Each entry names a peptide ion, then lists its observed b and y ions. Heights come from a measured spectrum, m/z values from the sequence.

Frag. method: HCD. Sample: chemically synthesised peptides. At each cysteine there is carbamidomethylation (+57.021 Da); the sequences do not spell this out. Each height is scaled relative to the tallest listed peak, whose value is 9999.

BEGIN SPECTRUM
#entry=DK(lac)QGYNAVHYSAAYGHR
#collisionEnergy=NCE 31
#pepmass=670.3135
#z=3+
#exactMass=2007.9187
peak_mz	relative abundance	Annotation
175.119	7797	y1
312.178	744	y2
316.150	9999	b2
369.199	2566	y3
381.188	98	y7++
425.190	1611	b7++
444.209	1892	b3
501.230	721	b4
531.249	6528	y9++
532.263	3474	y4
543.254	343	b9++
603.300	1388	y5
616.302	3835	y11++
668.302	161	b11++
673.323	2397	y12++
674.337	1369	y6
739.339	60	b13++
754.855	1835	y13++
761.369	5507	y7
778.337	641	b6
783.366	8730	y14++
847.395	3357	y15++
924.432	5483	y8
1061.491	7143	y9
1160.560	1337	y10
1231.597	830	y11
1477.671	84	b13
END SPECTRUM

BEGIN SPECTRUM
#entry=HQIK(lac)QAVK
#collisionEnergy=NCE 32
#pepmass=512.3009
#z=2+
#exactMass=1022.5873
peak_mz	relative abundance	Annotation
147.113	9999	y1
246.181	3291	y2
266.125	9789	b2
290.166	1837	b4++
317.218	2423	y3
323.200	96	y5++
354.195	4543	b5++
379.209	2534	b3
379.742	84	y6++
389.714	3261	b6++
439.248	22	b7++
443.771	510	y7++
445.277	1667	y4
579.325	2676	b4
645.393	2895	y5
707.383	4170	b5
758.477	8837	y6
778.421	7660	b6
877.489	2688	b7
886.536	8368	y7
END SPECTRUM

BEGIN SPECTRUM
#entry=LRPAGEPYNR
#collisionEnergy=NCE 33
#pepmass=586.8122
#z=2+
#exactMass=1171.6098
peak_mz	relative abundance	Annotation
175.119	1936	y1
270.192	3271	b2
452.220	2329	y8++
452.225	2329	y3
549.278	3161	y4
624.346	3525	b6
735.342	922	y6
806.379	808	y7
884.462	638	b8
903.432	9999	y8
998.505	806	b9
END SPECTRUM

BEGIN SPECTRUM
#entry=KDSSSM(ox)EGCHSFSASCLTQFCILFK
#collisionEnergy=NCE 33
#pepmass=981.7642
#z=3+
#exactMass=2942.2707
peak_mz	relative abundance	Annotation
147.113	9999	y1
244.129	2399	b2
294.181	6550	y2
407.265	5858	y3
955.507	2847	y7
END SPECTRUM

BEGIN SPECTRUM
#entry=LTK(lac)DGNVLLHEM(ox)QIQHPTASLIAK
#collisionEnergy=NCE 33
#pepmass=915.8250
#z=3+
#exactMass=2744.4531
peak_mz	relative abundance	Annotation
147.113	3274	y1
215.139	1599	b2
218.150	5073	y2
331.234	1604	y3
400.747	527	y8++
415.255	626	b3
444.318	724	y4
469.277	589	y9++
530.282	1034	b4
531.350	1267	y5
587.304	396	b5
602.387	991	y6
701.346	873	b6
703.435	973	y7
727.395	262	y13++
784.393	428	b13++
791.917	262	y14++
800.415	1094	b7
800.488	9999	y8
860.446	2043	y15++
913.499	317	b8
916.988	908	y16++
937.547	2381	y9
973.530	1571	y17++
1023.064	407	y18++
1065.605	1341	y10
1108.596	1263	y20++
1151.578	839	b20++
1163.642	868	b10
1166.110	1705	y21++
1178.689	939	y11
1208.120	760	b21++
1266.168	622	y22++
1306.748	533	y12
1439.720	369	b12
1453.783	626	y13
1567.778	428	b13
1582.826	455	y14
1808.921	281	b15
END SPECTRUM